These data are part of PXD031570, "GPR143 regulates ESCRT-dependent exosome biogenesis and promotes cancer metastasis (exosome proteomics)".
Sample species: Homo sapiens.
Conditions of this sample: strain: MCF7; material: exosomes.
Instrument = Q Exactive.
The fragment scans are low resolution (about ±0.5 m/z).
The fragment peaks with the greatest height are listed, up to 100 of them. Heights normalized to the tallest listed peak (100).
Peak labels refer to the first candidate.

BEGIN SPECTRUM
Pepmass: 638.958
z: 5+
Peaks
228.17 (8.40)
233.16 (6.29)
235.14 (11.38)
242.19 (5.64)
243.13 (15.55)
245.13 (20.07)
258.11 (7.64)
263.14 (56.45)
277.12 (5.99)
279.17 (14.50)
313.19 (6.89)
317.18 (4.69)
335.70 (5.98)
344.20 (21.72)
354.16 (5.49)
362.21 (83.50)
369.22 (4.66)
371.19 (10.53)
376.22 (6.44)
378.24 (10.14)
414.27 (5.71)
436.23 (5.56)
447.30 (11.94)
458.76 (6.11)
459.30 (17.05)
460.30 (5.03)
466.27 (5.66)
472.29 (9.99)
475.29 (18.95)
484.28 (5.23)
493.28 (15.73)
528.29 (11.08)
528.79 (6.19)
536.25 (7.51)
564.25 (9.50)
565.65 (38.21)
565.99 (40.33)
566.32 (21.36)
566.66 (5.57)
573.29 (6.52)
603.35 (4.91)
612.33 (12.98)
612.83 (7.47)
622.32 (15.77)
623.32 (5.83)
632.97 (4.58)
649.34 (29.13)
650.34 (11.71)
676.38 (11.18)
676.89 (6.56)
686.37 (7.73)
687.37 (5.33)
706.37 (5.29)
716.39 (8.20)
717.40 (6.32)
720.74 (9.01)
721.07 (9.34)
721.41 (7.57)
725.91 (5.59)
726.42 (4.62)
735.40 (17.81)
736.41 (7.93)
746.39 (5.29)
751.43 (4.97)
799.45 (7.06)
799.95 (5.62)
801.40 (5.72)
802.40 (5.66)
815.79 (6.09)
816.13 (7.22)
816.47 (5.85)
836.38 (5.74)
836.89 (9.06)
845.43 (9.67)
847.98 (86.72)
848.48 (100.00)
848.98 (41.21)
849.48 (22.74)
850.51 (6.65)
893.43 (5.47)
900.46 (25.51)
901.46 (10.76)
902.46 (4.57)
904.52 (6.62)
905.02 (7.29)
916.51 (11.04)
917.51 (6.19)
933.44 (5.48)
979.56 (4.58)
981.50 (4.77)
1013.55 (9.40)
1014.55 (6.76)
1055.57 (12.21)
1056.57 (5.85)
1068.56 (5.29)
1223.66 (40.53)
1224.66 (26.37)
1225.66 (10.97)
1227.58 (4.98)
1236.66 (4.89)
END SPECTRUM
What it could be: unidentified